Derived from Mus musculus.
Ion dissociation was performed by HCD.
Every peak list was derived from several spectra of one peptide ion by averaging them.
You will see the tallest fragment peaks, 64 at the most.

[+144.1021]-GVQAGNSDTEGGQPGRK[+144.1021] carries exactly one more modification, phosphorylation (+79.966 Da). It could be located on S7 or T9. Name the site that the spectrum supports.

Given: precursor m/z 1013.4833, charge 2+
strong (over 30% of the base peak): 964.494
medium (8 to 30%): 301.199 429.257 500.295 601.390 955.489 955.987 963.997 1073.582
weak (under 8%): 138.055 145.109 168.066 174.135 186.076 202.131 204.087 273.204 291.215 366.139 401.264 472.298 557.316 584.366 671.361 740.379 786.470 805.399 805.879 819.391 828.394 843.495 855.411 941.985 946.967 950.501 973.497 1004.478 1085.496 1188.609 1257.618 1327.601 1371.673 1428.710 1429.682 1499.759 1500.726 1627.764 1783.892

The fragment evidence, y9 at 1073.582 and y10 at 1188.609, agrees with S7 but not with T9. Answer: S7 ([+144.1021]-GVQAGNS[+79.9663]DTEGGQPGRK[+144.1021]).

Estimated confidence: 99%
Peak annotations: 145.109 [tag ion], 174.135 [a1], 202.131 [b1], 273.204 [a2], 291.215 [y1], 301.199 [b2], 401.264 [a3], 429.257 [b3], 472.298 [a4], 500.295 [b4], 557.316 [b5], 584.366 [y4-17], 601.390 [y4], 671.361 [b6], 740.379 [b7-98], 786.470 [y6], 819.391 [b16-98^2+], 843.495 [y7], 855.411 [b8-98], 964.494 [precursor-98^2+], 1004.478 [precursor-18^2+], 1073.582 [y9], 1085.496 [b10-98], 1188.609 [y10], 1327.601 [b13-98], 1371.673 [y12-98]